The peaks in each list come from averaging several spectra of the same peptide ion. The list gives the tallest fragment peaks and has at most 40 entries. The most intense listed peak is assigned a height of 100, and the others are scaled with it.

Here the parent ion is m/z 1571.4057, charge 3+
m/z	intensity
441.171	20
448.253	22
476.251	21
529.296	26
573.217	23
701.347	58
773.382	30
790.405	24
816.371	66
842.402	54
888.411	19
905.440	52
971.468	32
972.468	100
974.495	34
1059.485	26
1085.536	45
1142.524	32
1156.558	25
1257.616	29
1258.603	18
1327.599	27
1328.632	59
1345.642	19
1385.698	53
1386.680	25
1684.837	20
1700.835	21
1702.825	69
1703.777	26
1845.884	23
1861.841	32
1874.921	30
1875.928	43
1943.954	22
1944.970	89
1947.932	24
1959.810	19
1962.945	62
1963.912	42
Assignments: 529.296 -> y5; 701.347 -> y7; 816.371 -> y8; 972.468 -> y10; 1085.536 -> y11; 1156.558 -> y12; 1257.616 -> y13; 1328.632 -> y14; 1385.698 -> y15; 1684.837 -> y17; 1944.970 -> y19; 476.251 -> b4; 790.405 -> b7; 905.440 -> b8; 1963.912 -> b17; 773.382 -> b7-NH3; 888.411 -> b8-NH3; 842.402 -> b15-H2O^2+; 1861.841 -> b33-H2O^2+; 448.253 -> a4; 1258.603 -> y13 M+1; 1386.680 -> y15 M+1
Suggested sequence: LTNFSNLDPDMLN(+0.98)KPFDPNN(+0.98)DYSIPYIWGATAIGVN(+0.98)GDAVDPK - possible; or LTNFSNLDPDMLN(+0.98)KPFDPN(+0.98)NDYSIPYIWGATAIGVN(+0.98)GDAVDPK - unlikely; or LTNFSNLDPDMLNKPFDPN(+0.98)N(+0.98)DYSIPYIWGATAIGVN(+0.98)GDAVDPK - unlikely
Too few site-determining ions to place the modification firmly.
Source protein: Spermidine/putrescine-binding periplasmic protein (potD, P0AFK9)
Protein positions: 104-146

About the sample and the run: The sample was obtained from Escherichia coli. The data were collected using HCD fragmentation.